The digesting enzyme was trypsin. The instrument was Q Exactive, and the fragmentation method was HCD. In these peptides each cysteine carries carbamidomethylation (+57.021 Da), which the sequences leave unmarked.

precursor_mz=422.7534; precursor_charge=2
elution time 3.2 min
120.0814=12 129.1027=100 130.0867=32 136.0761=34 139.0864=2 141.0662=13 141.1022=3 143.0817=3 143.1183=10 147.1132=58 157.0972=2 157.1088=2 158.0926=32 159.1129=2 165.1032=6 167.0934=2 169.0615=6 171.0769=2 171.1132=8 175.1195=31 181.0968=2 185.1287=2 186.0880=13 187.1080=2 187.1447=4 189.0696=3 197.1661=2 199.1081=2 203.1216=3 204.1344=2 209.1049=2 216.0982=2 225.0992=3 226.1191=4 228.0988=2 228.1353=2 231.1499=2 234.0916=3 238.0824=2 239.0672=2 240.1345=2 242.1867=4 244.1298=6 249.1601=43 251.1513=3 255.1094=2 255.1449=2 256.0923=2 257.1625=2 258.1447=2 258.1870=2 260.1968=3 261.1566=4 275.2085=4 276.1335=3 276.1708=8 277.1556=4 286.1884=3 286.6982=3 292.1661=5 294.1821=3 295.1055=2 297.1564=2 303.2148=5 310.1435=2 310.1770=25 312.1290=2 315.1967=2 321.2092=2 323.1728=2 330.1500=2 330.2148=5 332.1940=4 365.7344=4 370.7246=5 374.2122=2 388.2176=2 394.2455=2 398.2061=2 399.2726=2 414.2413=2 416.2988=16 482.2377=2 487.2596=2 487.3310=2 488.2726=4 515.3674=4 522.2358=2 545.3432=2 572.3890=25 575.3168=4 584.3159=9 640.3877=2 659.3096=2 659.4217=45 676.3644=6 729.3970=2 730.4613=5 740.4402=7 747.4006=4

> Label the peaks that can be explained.
175.1195 = y1; 303.2148 = y2; 416.2988 = y3; 515.3674 = y4; 258.1870 = y4++; 572.3890 = y5; 286.6982 = y5++; 659.4217 = y6; 330.2148 = y6++; 730.4613 = y7; 365.7344 = y7++; 186.0880 = b2; 157.1088 = y1-H2O; 286.1884 = y2-NH3; 399.2726 = y3-NH3; 321.2092 = y6-H2O++; 169.0615 = b2-NH3; 255.1094 = b3-H2O; 256.0923 = b3-NH3; 312.1290 = b4-H2O; 158.0926 = a2; 414.2413 = p-NH3++; 216.0982 = int. ASG; 226.1191 = int. SGV-H2O; 244.1298 = int. SGV

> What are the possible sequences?
NASGVIKR (0.99)

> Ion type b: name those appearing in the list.
b2.

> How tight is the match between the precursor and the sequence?
Error in ppm: -0.5 (calculated m/z 422.7536).

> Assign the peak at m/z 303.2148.
m/z 303.2148 is y2: the last 2 residues (KR), charge 1+.